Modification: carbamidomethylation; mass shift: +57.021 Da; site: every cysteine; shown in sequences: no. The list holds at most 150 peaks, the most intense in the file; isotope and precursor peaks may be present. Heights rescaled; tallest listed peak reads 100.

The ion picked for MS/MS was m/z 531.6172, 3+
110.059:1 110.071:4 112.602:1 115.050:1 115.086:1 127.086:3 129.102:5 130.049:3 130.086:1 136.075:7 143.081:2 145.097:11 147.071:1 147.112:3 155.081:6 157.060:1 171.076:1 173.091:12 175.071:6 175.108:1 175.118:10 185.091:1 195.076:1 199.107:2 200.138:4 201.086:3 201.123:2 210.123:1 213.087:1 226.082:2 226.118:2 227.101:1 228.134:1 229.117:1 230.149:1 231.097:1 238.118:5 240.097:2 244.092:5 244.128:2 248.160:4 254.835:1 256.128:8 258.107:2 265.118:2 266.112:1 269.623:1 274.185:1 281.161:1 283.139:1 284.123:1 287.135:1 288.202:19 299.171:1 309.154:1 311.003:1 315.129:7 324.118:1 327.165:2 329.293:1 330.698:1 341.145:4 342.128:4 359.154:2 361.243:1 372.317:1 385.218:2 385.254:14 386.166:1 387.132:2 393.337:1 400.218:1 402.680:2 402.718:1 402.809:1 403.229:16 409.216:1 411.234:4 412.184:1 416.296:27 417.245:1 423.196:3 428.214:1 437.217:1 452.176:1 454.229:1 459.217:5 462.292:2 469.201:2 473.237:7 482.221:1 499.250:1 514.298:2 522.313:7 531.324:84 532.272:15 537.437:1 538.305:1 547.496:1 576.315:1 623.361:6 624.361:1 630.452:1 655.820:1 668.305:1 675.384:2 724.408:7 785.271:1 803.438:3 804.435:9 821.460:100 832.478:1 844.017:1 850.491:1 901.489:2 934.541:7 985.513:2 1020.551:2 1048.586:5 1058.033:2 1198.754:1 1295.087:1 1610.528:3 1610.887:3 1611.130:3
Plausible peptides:
  ATTAAENLPTTHPIR (confidence 99%)
Molecular formula: C68H113N21O23
Theoretical neutral mass: 1591.8318 Da
Error: -1.3 ppm
Matched intensity: 47%
Cleavages seen: 10 of 14
Peaks accounted for: imm. H (110.07), int AA-CO (115.09), int AA (143.08), a2 (145.10), b2-H2O (155.08), b2 (173.09), y1 (175.12), int PT (199.11), int NL-CO (200.14), int AE (201.09), int EN-H2O (226.08), int TAA-H2O (226.12), int NL (228.13), int EN (244.09), int TAA (244.13), b3-H2O (256.13), y2 (288.20), int AEN (315.13), b4-H2O (327.17), y3 (385.25), int AAEN (386.17), y7-NH3^2 (402.72), y7^2 (411.23), int AENL (428.21), int ENLP (454.23), y4 (522.31), y5 (623.36), y5 iso1 (624.36), y6 (724.41), y7-NH3 (804.44), y7 (821.46), y8 (934.54), y9 (1048.59)

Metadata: The sample under study is from Schistosoma mansoni. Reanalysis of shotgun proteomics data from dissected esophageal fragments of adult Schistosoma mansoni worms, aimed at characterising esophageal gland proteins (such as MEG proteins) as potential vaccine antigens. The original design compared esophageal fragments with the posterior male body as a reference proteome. Recorded for this sample: material: esophageal fragment of adult worm; time: adult, 45 days after mouse infection. Digestion was done with trypsin. The instrument used was Q Exactive HF.